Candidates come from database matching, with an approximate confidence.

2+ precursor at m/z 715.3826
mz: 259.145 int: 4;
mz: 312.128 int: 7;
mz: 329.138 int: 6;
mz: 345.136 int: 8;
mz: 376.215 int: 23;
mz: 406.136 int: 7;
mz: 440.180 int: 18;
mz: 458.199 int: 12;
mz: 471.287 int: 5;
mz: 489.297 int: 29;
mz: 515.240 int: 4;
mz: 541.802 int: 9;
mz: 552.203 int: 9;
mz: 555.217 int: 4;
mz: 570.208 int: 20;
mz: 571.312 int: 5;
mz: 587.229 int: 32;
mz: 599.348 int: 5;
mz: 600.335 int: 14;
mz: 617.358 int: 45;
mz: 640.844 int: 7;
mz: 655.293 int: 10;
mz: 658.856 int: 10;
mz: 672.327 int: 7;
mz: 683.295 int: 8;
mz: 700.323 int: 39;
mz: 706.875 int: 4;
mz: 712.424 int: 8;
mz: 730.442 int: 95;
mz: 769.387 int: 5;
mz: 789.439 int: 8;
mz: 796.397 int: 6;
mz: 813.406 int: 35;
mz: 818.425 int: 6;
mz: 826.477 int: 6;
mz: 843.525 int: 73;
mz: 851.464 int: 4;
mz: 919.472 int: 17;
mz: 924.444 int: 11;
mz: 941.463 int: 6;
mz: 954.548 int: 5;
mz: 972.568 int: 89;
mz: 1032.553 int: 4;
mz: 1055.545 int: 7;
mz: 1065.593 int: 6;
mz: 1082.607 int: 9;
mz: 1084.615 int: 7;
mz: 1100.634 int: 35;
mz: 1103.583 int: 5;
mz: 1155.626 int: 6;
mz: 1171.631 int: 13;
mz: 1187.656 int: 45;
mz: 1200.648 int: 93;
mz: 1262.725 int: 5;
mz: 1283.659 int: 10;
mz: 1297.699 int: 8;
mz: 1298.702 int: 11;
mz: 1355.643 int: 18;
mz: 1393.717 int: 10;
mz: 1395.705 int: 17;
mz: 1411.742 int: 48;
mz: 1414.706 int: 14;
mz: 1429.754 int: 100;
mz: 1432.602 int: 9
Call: GGQSQEILQLTQK
Reliability: 99%
Modified residues: none
Calculated mass: 1428.7573 Da
Mass error: -4.6 ppm
Matched intensity: 63%
Backbone bonds with an ion: 9 of 12
Source protein: Nucleoprotein TPR/MLP1 domain-containing protein (PDIGIT_LOCUS3805, A0A9W4U7B5)
Protein positions: 1056-1068
Interpreted peaks: 376.215 (y(3)), 489.297 (y(4)), 617.358 (y(5)), 730.442 (y(6)), 843.525 (y(7)), 972.568 (y(8)), 1100.634 (y(9)), 1187.656 (y(10)), 458.199 (b(5)), 700.323 (b(7)), 813.406 (b(8)), 941.463 (b(9)), 1283.659 (b(12)), 471.287 (y(4)-H2O), 599.348 (y(5)-H2O), 600.335 (y(5)-NH3), 954.548 (y(8)-H2O), 1082.607 (y(9)-H2O), 1297.699 (y(11)-H2O), 312.128 (b(4)-H2O), 570.208 (b(6)-NH3), 683.295 (b(7)-NH3), 924.444 (b(9)-NH3), 672.327 (a(7)), 706.875 (precursor-NH3++), 1429.754 (precursor), 345.136 (int(SQE)), 1298.702 (y(11)-H2O M+1)

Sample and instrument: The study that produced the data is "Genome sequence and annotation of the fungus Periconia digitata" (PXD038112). The sample analysed here came from Periconia digitata. The digest was prepared with trypsin. Instrument | timsTOF Pro.